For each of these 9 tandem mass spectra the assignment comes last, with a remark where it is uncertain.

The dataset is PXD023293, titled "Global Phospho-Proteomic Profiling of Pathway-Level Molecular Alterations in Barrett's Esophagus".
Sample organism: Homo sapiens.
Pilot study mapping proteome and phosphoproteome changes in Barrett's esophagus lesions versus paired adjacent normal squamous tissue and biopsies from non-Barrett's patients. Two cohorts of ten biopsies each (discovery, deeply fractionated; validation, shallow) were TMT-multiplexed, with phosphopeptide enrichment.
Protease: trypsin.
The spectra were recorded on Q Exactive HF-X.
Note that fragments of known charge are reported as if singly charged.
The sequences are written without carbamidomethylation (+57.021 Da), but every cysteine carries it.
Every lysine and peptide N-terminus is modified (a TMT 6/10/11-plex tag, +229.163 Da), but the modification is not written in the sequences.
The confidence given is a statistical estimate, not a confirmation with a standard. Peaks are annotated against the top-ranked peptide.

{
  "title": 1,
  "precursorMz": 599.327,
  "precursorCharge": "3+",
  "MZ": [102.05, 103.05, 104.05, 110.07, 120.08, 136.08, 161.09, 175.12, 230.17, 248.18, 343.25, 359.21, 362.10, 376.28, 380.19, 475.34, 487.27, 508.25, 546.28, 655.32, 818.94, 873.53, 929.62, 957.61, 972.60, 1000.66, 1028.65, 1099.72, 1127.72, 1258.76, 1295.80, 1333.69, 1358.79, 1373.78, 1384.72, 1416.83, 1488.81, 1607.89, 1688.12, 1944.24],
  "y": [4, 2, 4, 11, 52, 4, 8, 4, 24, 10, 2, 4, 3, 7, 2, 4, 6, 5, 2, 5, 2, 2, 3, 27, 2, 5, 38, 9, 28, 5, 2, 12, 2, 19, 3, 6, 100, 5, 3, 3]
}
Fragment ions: 161.09 (y2) | 359.21 (b1) | 487.27 (b2) | 957.61 (b4) | 1028.65 (b5) | 1127.72 (b6) | 1258.76 (b7) | 1373.78 (b8) | 1488.81 (b9) | 929.62 (a4) | 1000.66 (a5) | 1099.72 (a6) | 362.10 (int MDD) | 102.05 (immonium E) | 104.05 (immonium M) | 120.08 (immonium F) | 230.17 (intact tag)
Rank 1: EQLKAVMDDFAA, probability 99%
Theoretical neutral mass: 1794.9592 Da | Termini: one end was not made by the enzyme

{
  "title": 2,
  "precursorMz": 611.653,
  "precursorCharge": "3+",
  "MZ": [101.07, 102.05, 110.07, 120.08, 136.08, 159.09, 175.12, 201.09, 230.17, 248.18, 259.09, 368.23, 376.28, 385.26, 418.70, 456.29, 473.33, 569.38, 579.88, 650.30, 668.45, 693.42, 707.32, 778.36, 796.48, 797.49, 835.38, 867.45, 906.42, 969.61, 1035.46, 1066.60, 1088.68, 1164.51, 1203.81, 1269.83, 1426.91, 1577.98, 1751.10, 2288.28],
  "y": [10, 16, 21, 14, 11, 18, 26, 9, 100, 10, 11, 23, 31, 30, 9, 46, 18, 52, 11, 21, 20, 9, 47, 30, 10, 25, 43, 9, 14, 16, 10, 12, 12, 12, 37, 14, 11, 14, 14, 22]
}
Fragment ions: 175.12 (y1) | 385.26 (y3) | 456.29 (y4) | 569.38 (y5) | 668.45 (y6) | 797.49 (y7) | 650.30 (b4) | 707.32 (b5) | 778.36 (b6) | 835.38 (b7) | 906.42 (b8) | 1035.46 (b9) | 1164.51 (b10) | 368.23 (y3-NH3) | 201.09 (int AE) | 259.09 (int EE) | 102.05 (immonium E) | 230.17 (intact tag)
Rank 1: SSMDGAGAEEVLAPLR as its M+1 isotope, probability 99%
Theoretical neutral mass: 1830.9349 Da

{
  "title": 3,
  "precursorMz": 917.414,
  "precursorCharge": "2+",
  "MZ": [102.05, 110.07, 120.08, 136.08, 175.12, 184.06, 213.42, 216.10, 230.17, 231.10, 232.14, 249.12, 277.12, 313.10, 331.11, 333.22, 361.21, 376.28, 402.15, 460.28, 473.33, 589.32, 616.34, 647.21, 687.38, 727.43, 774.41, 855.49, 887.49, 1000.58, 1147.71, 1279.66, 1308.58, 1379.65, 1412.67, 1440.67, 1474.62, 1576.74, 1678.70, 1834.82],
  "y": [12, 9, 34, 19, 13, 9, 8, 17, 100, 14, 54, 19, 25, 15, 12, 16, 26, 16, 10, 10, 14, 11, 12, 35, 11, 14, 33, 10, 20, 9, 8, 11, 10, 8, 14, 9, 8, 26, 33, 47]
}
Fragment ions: 231.10 (y2) | 361.21 (b1) | 460.28 (b2) | 589.32 (b3) | 1440.67 (b11) | 333.22 (a1) | 1412.67 (a11) | 102.05 (immonium E) | 136.08 (immonium Y) | 230.17 (intact tag)
Rank 1: MVETALTPDACYPD with a sodium ion in place of a proton (+21.982 Da); the site is not settled, probability 40%; or anything else, probability 60%

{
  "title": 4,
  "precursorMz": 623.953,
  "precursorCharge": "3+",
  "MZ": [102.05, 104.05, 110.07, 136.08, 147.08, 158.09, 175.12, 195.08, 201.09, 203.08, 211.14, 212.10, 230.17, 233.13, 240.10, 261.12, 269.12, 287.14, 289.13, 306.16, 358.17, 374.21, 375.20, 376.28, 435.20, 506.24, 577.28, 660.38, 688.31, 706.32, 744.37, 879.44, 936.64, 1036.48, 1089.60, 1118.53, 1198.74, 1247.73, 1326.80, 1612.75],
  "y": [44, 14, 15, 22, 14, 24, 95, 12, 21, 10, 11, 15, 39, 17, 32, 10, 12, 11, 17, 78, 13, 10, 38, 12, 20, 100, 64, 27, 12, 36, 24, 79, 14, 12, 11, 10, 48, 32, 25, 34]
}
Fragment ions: none
Rank 1: unassigned

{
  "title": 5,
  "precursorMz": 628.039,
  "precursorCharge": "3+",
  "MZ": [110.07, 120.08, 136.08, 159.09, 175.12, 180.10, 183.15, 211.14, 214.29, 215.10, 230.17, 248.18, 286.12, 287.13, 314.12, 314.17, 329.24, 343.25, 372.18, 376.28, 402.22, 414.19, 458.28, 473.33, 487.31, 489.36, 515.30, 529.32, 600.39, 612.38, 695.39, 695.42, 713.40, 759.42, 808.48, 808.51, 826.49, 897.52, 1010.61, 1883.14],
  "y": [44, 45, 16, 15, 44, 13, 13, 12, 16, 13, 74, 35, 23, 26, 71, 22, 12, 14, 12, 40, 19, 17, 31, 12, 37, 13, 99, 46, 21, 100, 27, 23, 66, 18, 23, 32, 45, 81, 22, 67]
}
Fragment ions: 175.12 (y1) | 612.38 (y5) | 759.42 (y6) | 343.25 (b1) | 458.28 (b2) | 529.32 (b3) | 713.40 (b5) | 826.49 (b6) | 897.52 (b7) | 1010.61 (b8) | 695.42 (y6-CH4SO) | 808.51 (y7-CH4SO) | 695.39 (b5-H2O) | 808.48 (b6-H2O) | 230.17 (intact tag)
Rank 1: IDAPSLALIM[Oxidation]PIVQR, probability 99%
Theoretical neutral mass: 1881.0960 Da | Termini: one end was not made by the enzyme

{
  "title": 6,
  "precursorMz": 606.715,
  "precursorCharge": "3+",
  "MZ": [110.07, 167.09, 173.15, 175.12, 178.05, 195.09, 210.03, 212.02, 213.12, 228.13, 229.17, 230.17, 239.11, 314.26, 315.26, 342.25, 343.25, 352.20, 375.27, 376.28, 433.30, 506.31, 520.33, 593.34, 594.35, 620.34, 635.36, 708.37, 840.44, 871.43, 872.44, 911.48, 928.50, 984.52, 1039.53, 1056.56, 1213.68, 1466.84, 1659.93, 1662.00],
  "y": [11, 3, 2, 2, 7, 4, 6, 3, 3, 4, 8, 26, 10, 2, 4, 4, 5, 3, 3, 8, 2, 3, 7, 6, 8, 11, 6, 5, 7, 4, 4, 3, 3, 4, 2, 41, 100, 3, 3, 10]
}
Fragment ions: 376.28 (y1) | 433.30 (y2) | 520.33 (y3) | 343.25 (b1) | 315.26 (a1) | 230.17 (intact tag)
Rank 1: IENEKLISGK, probability 65%; or anything else, probability 35%

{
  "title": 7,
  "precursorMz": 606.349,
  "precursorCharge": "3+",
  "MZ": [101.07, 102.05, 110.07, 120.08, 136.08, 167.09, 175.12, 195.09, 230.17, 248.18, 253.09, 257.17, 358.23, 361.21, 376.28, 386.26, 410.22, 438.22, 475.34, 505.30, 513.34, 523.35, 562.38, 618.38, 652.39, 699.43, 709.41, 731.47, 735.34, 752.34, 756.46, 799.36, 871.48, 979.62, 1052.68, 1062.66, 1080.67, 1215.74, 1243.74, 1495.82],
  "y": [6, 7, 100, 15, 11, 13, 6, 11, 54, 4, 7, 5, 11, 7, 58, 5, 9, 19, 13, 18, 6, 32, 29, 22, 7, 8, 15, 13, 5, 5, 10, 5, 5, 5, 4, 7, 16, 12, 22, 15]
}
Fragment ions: 376.28 (y1) | 475.34 (y2) | 562.38 (y3) | 699.43 (y4) | 756.46 (y5) | 871.48 (y6) | 358.23 (b1) | 505.30 (b2) | 618.38 (b3) | 731.47 (b4) | 167.09 (int GH-CO) | 195.09 (int GH) | 101.07 (immonium Q) | 110.07 (immonium H) | 120.08 (immonium F) | 230.17 (intact tag)
Rank 1: QFLLTNN[Deamidated]GHSVK, probability 98%
Theoretical neutral mass: 1816.0249 Da

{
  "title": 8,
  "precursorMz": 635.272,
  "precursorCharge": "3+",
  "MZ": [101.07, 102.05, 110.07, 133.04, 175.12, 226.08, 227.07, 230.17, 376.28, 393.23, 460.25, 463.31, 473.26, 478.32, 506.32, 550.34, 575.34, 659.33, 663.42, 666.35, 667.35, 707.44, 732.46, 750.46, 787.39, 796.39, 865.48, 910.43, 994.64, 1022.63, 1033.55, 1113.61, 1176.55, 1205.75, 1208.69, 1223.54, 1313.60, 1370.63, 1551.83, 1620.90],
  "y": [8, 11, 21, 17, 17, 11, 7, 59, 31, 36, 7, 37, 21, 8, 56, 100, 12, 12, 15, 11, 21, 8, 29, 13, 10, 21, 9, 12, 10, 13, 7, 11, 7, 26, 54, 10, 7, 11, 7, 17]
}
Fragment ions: 473.26 (b3) | 659.33 (b4) | 787.39 (b5) | 101.07 (immonium Q) | 133.04 (immonium C(cam)) | 230.17 (intact tag)
Rank 1: AGDWQCPNPGCGNQN, probability 55%; or anything else, probability 45%

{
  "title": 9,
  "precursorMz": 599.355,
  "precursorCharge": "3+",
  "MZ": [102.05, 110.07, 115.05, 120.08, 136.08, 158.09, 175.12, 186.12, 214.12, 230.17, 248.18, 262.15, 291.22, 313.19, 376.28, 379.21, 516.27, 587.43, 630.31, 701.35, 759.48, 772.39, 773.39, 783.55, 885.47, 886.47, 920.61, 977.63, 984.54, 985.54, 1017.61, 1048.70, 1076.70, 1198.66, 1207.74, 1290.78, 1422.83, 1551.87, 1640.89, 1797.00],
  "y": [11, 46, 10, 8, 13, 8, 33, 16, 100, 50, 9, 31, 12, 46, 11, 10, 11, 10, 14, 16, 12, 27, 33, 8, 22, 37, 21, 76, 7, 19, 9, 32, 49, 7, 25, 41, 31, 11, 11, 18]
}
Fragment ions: 587.43 (b1) | 783.55 (b3) | 920.61 (b4) | 977.63 (b5) | 1076.70 (b6) | 1207.74 (b7) | 1422.83 (b9) | 1551.87 (b10) | 1290.78 (b8-H2O) | 1048.70 (a6) | 102.05 (immonium E) | 110.07 (immonium H) | 230.17 (intact tag)
Rank 1: KPVHGVMTNEII, probability 99%
Theoretical neutral mass: 1795.0432 Da | Termini: one end was not made by the enzyme